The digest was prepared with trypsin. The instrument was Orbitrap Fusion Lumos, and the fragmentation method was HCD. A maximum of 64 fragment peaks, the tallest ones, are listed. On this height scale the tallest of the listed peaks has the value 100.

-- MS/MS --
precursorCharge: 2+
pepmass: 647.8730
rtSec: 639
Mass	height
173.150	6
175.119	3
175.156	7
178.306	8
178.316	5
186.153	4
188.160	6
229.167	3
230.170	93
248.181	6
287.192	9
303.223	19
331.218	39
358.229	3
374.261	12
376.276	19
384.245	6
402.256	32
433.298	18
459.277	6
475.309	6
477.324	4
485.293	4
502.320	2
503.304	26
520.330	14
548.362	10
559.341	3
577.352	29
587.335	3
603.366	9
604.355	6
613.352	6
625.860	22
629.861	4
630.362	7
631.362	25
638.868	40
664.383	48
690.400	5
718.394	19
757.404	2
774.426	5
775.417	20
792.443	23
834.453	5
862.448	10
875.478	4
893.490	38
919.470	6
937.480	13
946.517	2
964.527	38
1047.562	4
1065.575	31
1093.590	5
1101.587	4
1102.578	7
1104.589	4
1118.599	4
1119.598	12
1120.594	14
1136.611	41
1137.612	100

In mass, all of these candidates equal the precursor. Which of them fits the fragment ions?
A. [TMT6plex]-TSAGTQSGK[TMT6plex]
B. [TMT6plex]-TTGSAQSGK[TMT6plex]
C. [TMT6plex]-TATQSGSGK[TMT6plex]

C.

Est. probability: 99%
Fragment ions:
y1+ 376.276
y2+ 433.298
y3+ 520.330
y4+ 577.352
y5+ 664.383
y6+ 792.443
y7+ 893.490
y8+ 964.527
b1+ 331.218
b2+ 402.256
b3+ 503.304
b4+ 631.362
b5+ 718.394
b6+ 775.417
b7+ 862.448
b8+ 919.470
y3-H2O+ 502.320
y4-H2O+ 559.341
y6-H2O+ 774.426
y7-H2O+ 875.478
y8-H2O+ 946.517
b2-H2O+ 384.245
b3-H2O+ 485.293
b4-H2O+ 613.352
b6-H2O+ 757.404
a1+ 303.223
a2+ 374.261
a3+ 475.309
a4+ 603.366
a5+ 690.400
a7+ 834.453
precursor-H2O++ 638.868
intact tag 230.170